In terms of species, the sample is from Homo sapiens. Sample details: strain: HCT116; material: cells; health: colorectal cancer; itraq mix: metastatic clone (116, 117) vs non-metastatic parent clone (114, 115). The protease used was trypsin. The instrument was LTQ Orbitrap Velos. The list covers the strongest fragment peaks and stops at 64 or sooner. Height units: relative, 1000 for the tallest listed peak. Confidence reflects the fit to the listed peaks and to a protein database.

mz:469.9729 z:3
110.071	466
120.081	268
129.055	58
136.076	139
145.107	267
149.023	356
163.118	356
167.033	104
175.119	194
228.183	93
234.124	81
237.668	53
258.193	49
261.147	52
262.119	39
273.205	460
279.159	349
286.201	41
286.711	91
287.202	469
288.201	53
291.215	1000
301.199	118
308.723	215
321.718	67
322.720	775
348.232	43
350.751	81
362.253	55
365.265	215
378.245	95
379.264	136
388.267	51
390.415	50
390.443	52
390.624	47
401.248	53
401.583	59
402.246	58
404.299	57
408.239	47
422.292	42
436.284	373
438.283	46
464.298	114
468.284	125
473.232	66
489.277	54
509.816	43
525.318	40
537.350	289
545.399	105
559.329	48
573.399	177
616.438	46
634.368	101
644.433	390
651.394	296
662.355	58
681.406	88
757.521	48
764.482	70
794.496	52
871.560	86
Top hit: [+144.1021]-K[+144.1021]GVAINFVK[+144.1021]
Confidence: firm
Mass error: -0.4 ppm; Share of listed intensity explained: 56%; Protein match: Eukaryotic initiation factor 4A-III (EIF4A3, P38919); Neutral mass: 1406.897 Da; Order taken from the database: K1-G2
Fragment ions: 120.081 -> F immonium | 145.107 -> intact tag | 234.124 -> internal NF-CO | 237.668 -> b2^2 | 262.119 -> internal NF | 273.205 -> y1-H2O | 287.202 -> b3^2 | 291.215 -> y1 | 322.720 -> b4^2 | 379.264 -> b5^2 | 436.284 -> b6^2 | 464.298 -> precursor-NH3^3 | 509.816 -> b7^2 | 537.350 -> y3 | 545.399 -> a3 | 573.399 -> b3 | 616.438 -> a4 | 634.368 -> y4-NH3 | 644.433 -> b4 | 651.394 -> y4 | 757.521 -> b5 | 764.482 -> y5 | 871.560 -> b6